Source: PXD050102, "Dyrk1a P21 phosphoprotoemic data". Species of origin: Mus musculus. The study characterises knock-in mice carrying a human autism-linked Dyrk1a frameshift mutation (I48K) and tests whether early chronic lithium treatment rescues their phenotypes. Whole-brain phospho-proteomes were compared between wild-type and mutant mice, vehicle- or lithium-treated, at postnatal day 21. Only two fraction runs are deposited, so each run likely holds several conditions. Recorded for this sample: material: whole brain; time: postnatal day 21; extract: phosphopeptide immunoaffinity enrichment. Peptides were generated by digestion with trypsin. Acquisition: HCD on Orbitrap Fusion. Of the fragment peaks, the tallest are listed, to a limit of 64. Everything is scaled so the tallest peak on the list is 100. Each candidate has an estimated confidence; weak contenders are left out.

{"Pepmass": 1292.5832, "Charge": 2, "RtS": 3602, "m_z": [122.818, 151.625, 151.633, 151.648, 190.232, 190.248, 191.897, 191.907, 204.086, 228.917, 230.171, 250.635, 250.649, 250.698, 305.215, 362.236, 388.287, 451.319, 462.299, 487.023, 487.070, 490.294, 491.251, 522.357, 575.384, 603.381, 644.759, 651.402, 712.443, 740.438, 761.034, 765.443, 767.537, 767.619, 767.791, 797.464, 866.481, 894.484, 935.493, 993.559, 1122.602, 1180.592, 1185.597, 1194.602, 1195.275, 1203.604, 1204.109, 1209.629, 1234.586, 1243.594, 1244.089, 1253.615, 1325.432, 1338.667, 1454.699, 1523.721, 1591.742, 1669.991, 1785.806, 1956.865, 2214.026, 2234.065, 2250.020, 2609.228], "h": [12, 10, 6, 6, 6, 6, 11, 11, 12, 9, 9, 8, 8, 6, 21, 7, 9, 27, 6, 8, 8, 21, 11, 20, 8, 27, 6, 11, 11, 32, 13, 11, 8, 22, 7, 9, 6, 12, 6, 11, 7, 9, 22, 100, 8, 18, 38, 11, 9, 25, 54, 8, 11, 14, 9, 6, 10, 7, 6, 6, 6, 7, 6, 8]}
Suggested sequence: [TMTpro]-GQLHGS[Phospho]S[Phospho]DESEVENEAK[TMTpro] (prob. 99%)
Mass error: +5.0 ppm
Explained intensity: 41%
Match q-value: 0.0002
Source protein: U3 small nucleolar RNA-associated protein 18 homolog (Utp18, Q5SSI6)
Location: 109-125
Taxon: Mus musculus
Observed mass: 2583.152 Da
Order taken from the database: S6-D8
Fragment assignments: {"tag ion": 305.215, "b1": 362.236, "y1": 451.319, "a2": 462.299, "b2": 490.294, "y2": 522.357, "a3": 575.384, "b3": 603.381, "y3": 651.402, "a4": 712.443, "b4": 740.438, "y4": 765.443, "b5": 797.464, "b6-98": 866.481, "y5": 894.484, "y6": 993.559, "y7": 1122.602, "y8": 1209.629, "prec-98^2": 1243.594, "prec-98^2 M+1": 1244.089, "y9": 1338.667}